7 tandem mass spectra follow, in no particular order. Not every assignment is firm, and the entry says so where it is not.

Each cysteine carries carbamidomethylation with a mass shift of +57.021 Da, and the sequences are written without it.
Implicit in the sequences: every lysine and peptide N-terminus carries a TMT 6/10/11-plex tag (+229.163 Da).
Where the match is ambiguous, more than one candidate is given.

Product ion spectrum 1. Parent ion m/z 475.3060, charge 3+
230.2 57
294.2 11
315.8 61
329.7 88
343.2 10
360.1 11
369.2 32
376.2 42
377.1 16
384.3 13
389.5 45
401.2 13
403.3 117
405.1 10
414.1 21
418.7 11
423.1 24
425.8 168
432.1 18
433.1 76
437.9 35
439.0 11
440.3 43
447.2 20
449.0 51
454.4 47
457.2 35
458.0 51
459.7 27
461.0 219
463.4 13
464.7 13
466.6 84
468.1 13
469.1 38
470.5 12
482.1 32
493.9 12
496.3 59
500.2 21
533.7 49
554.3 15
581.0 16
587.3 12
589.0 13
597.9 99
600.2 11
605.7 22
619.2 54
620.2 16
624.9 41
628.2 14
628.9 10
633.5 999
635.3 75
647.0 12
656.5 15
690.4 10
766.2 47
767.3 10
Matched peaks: no ion series assigned
First choice: SKYSLLVR, 0.70
Neutral mass: 1422.896 Da

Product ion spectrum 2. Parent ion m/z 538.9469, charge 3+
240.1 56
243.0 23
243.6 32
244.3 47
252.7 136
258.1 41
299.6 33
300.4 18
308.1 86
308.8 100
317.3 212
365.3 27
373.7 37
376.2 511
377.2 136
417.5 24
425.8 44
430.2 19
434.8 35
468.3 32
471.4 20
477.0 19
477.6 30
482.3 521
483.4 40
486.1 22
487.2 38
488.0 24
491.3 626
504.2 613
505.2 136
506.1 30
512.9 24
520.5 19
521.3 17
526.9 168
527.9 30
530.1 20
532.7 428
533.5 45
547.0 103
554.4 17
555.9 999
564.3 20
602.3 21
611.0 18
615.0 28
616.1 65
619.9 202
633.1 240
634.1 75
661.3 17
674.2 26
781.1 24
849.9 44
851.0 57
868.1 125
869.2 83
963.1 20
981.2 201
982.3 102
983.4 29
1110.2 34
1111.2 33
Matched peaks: 252.7 -> y2^2+ | 317.3 -> y3^2+ | 373.7 -> y4^2+ | 376.2 -> y1 | 377.2 -> y1 M+1 | 482.3 -> b6-H2O^2+ | 486.1 -> y2-H2O | 491.3 -> b6^2+ | 504.2 -> y2 | 505.2 -> y2 M+1 | 532.7 -> precursor-H2O^3+ | 547.0 -> b7-H2O^2+ or b7-NH3^2+ | 555.9 -> b7^2+ | 616.1 -> y3-NH3 | 619.9 -> b8^2+ | 633.1 -> y3 | 634.1 -> y3 M+1 | 781.1 -> b4 | 868.1 -> b5 | 869.2 -> b5 M+1 | 981.2 -> b6 | 982.3 -> b6 M+1 | 1110.2 -> b7
First choice: CFEDSLEQK selected as M+1, 0.75
Neutral mass: 1613.819 Da (M+1 peak)

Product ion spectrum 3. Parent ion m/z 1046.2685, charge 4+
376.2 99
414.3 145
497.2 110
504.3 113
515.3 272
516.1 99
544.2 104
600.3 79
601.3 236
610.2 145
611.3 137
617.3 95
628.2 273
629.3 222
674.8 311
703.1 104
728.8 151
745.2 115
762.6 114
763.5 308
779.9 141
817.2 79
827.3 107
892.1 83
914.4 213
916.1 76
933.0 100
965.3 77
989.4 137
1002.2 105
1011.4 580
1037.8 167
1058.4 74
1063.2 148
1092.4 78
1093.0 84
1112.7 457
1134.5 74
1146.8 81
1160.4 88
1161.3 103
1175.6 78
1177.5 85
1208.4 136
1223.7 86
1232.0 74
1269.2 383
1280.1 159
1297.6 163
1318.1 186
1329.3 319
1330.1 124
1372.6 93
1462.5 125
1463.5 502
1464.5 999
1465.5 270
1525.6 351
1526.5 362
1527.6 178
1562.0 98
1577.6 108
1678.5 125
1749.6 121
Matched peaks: 414.3 -> b2 | 544.2 -> y4-NH3 | 600.3 -> b9^2+ | 601.3 -> a4 | 745.2 -> y19^3+ | 763.5 -> y13^2+ | 1011.4 -> b16^2+ | 1092.4 -> b17^2+ | 1232.0 -> y21^2+ | 1280.1 -> b20^2+ | 1329.3 -> b21^2+ | 1525.6 -> y13 | 1526.5 -> y13 M+1 | 1678.5 -> y28^2+
First choice: LASQVVAYHYCQADNAYTCLVPEFVHNVAALLCR, 0.90
Mass error: -0.9 ppm
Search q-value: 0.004
Neutral mass: 4181.045 Da

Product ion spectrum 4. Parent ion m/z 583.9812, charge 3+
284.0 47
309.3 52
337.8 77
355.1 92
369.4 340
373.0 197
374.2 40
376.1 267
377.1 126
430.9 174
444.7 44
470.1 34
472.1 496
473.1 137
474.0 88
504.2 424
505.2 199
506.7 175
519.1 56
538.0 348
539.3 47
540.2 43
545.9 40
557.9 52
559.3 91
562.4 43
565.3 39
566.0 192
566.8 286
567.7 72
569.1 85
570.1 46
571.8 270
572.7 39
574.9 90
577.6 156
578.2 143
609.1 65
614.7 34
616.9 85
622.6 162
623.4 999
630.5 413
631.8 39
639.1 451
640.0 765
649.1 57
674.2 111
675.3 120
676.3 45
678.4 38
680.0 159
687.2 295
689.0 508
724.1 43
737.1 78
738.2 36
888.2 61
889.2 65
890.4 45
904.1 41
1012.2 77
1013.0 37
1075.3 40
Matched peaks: no ion series assigned
First choice: no reliable match
Neutral mass: 1748.922 Da

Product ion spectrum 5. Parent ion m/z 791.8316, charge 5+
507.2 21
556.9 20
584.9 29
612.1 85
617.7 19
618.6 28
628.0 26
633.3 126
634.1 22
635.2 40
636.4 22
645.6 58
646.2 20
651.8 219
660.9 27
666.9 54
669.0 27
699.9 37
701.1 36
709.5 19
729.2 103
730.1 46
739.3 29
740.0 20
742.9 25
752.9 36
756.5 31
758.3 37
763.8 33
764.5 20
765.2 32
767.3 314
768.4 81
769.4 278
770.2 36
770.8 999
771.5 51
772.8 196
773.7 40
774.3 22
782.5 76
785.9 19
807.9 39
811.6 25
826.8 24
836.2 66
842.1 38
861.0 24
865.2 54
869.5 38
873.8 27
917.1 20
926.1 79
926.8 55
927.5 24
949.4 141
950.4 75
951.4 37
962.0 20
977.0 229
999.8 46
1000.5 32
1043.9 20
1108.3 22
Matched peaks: no ion series assigned
First choice: not identified
Neutral mass: 3954.122 Da

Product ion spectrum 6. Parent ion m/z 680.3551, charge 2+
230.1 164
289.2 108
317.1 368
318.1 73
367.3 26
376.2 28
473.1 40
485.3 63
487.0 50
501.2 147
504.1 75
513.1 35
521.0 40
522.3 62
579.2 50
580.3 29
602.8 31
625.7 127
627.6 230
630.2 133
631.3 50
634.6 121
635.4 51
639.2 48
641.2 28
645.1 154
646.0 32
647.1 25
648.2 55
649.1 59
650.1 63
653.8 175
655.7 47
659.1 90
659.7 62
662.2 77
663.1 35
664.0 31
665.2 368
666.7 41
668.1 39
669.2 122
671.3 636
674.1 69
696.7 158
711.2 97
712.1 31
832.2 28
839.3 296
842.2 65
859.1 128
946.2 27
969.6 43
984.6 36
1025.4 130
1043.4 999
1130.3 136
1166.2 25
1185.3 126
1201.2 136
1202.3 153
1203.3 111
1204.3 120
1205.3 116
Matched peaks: 289.2 -> a1 | 317.1 -> b1 | 473.1 -> a3 | 501.2 -> b3 | 504.1 -> y3-NH3 | 521.0 -> y3 | 522.3 -> y8^2+ | 649.1 -> y4 | 671.3 -> precursor-H2O^2+ | 711.2 -> b5 | 712.1 -> b5 M+1 | 839.3 -> b6 | 842.2 -> y6-NH3 | 859.1 -> y6 | 946.2 -> y7 | 1025.4 -> b7 | 1043.4 -> y8 | 1185.3 -> b8
First choice: SPSPLQWCR, 0.90
Mass error: -0.8 ppm
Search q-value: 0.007
Neutral mass: 1358.696 Da

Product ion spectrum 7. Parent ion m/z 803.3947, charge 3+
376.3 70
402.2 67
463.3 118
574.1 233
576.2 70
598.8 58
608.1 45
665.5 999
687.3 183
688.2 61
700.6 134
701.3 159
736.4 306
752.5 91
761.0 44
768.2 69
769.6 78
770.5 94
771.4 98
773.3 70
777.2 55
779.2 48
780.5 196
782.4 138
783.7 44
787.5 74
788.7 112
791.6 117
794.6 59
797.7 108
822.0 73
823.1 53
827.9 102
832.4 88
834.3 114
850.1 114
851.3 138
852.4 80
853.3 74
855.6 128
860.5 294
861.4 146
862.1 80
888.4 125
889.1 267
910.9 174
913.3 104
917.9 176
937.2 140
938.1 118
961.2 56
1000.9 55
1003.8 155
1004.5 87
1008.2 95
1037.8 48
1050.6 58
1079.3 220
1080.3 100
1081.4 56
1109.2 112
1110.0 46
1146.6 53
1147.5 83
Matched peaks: 402.2 -> y3 | 574.1 -> y5 | 665.5 -> b8^2+ | 687.3 -> y6 | 688.2 -> y6 M+1 | 700.6 -> b9^2+ | 736.4 -> b10^2+ | 850.1 -> y7 | 917.9 -> b13^2+ | 937.2 -> y8 | 1003.8 -> b15^2+ | 1008.2 -> y9 | 1079.3 -> y10 | 1080.3 -> y10 M+1
First choice: RFCFLTCDAASYLGDNLR, 0.95
Mass error: +0.3 ppm
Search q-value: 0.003
Neutral mass: 2407.162 Da

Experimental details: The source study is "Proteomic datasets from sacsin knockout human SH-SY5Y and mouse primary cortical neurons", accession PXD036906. The origin of the sample is Mus musculus. Digestion protease: trypsin. How were the ions fragmented? By CID. The fragment scans are low resolution (about ±0.5 m/z).